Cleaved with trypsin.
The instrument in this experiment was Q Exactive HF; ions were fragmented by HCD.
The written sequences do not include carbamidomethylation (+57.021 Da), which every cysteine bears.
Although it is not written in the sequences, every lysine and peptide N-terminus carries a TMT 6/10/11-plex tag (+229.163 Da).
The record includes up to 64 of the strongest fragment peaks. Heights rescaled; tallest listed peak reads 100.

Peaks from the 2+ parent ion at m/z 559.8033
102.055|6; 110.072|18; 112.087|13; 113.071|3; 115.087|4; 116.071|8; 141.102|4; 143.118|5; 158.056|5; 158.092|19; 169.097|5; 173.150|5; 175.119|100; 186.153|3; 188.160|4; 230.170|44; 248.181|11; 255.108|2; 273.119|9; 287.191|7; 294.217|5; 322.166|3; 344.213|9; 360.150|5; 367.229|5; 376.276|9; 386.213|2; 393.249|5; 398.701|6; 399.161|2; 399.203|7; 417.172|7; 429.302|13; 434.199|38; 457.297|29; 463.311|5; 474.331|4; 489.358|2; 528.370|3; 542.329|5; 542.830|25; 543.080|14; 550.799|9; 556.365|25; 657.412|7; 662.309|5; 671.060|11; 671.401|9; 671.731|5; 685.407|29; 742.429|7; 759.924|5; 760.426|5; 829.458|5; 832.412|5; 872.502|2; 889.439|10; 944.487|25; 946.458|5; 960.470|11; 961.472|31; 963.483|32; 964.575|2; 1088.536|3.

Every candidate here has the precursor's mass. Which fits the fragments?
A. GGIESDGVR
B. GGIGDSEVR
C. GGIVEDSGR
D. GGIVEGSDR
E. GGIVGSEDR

The peptide is GGIVEGSDR (D).

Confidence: very strong
Marked peaks:
175.12: y1
230.17: intact tag
434.20: y4
457.30: b3
685.41: b5
556.37: b4
944.49: b8
158.09: y1-NH3
429.30: a3
112.09: immonium R-NH3
273.12: y2-NH3
550.80: p-H2O++
344.21: b2
742.43: b6
417.17: y4-NH3
287.19: b1
657.41: a5
102.06: immonium E
662.31: y6
832.41: y8
360.15: y3-NH3
829.46: b7
528.37: a4